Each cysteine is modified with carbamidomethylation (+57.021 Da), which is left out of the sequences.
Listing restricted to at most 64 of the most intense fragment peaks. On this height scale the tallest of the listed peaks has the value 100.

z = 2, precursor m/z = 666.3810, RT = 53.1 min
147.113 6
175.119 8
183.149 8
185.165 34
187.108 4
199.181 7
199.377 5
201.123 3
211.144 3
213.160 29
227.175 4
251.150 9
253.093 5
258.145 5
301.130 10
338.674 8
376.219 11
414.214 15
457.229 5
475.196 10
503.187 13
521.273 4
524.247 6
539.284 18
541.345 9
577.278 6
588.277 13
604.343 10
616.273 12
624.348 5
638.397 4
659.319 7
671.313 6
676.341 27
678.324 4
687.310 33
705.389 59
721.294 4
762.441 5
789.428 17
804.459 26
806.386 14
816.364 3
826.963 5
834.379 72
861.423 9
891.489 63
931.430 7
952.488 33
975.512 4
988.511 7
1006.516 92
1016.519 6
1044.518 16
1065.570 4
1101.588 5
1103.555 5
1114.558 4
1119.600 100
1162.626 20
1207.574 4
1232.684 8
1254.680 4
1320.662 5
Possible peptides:
#1 VLLDSVTTNLTR | 99%
Chemical formula: C57H102N16O20
Error: +1.4 ppm
Bond coverage: 8 of 11
Stretches of unproven order: T8-T11
Labelled peaks:
| m/z | ion |
|---|---|
| 175.119 | y1 |
| 185.165 | a2 |
| 187.108 | SV internal |
| 199.181 | LL-CO internal |
| 201.123 | VT internal |
| 213.160 | b2 |
| 227.175 | LL internal |
| 604.343 | y5 |
| 705.389 | y6 |
| 804.459 | y7 |
| 891.489 | y8 |
| 988.511 | y9-H2O |
| 1006.516 | y9 |
| 1101.588 | y10-H2O |
| 1119.600 | y10 |
| 1232.684 | y11 |
Likely interfering peptide: YSDHIAFPIYLHYTQK [z=3] - y1 147.113, y3 376.219, b4 503.187, y4 539.284, b5 616.273, y5 676.341, b6 687.310, y6 789.428, b7 834.379, b8 931.430, y7 952.488, b9 1044.518, y8 1065.570, y9 1162.626, b10 1207.574, b11 1320.662

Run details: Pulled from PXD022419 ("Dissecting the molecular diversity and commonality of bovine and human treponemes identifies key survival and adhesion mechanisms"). Sample details: organism: Treponema phagedenis; material: cell pellet. Peptides were produced with trypsin as the protease. The experiment used Q Exactive as its mass spectrometer.